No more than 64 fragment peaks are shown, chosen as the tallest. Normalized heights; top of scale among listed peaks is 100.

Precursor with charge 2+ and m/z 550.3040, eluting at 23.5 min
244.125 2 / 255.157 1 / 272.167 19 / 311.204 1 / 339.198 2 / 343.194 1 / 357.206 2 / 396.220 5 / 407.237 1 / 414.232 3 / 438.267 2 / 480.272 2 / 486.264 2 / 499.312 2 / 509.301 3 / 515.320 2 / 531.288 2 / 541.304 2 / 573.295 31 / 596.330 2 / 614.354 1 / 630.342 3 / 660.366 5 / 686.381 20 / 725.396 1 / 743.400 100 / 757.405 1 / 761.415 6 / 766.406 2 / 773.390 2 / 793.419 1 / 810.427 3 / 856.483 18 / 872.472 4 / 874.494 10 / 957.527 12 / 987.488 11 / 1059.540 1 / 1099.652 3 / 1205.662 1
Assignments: 272.167 y2, 486.264 y4, 573.295 y5, 686.381 y6, 743.400 y7, 856.483 y8, 957.527 y9, 244.125 b3, 357.206 b4, 414.232 b5, 614.354 b7, 725.396 y7-H2O, 339.198 b4-H2O, 396.220 b5-H2O, 509.301 b6-H2O, 596.330 b7-H2O, 810.427 b9-H2O, 541.304 precursor-H2O++, 343.194 ATIG internal
Interpretation: AATIGISVDPR
Match confidence: 99%
Chemical formula: C47H82N14O16; Theoretical neutral mass: 1098.6033 Da; Error: -9.0 ppm; Share of listed intensity explained: 78%; Bond coverage: 7 of 10; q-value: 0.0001; Protein match: 60S ribosomal protein L13 (PDIGIT_LOCUS13553, A0A9W4USL6); Location: 90-100; Species: Periconia digitata; Observed mass: 1098.593 Da; Specificity: one end was not made by the enzyme; Order not shown by the fragments: V8-D9, P10-R11

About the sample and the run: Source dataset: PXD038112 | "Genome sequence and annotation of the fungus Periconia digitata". Sample: Periconia digitata. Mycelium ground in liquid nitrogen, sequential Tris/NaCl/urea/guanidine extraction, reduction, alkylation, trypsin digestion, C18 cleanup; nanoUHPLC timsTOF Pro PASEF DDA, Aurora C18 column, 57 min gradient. Experimental condition: strain: Y3 (CNCM I-4278); material: mycelium. Digestion enzyme: trypsin. The data come from timsTOF Pro.